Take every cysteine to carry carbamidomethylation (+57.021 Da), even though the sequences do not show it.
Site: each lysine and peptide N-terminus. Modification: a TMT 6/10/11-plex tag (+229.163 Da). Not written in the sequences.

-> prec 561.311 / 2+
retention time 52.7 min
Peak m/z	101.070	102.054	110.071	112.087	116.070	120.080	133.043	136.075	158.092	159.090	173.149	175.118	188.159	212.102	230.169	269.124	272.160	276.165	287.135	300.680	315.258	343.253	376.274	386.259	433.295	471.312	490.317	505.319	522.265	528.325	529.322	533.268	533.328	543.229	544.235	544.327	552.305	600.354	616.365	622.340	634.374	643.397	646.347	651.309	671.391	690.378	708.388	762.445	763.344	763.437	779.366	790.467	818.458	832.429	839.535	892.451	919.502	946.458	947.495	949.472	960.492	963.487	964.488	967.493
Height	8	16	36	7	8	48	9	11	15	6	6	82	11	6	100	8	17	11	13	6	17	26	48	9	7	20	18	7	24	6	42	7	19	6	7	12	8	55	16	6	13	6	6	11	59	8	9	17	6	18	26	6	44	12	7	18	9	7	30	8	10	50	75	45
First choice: LQEAFER
Estimated probability: 0.99
Mods: only the fixed ones
Molecular formula: C47[13C]4H81N12[15N]O15
Calculated mass: 1120.6080 Da
Explained intensity: 49%
Cleavages seen: 6 of 6
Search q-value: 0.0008
Organism: Felis catus
Residues the ladder does not order: none
Explained peaks: 101.07 (imm(Q)) | 102.05 (imm(E)) | 112.09 (imm(R-NH3)) | 120.08 (imm(F)) | 158.09 (y1-NH3) | 175.12 (y1) | 230.17 (tag ion) | 287.14 (y2-NH3) | 315.26 (a1) | 343.25 (b1) | 471.31 (b2) | 522.27 (y4) | 552.31 (parent-H2O 2+) | 600.35 (b3) | 643.40 (a4) | 651.31 (y5) | 671.39 (b4) | 779.37 (y6) | 790.47 (a5) | 818.46 (b5) | 919.50 (a6) | 947.50 (b6)

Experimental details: Organism of origin: Felis catus. Sample details: material: kidney cortex. The digestion used trypsin. The peptides were measured on Orbitrap Fusion Lumos.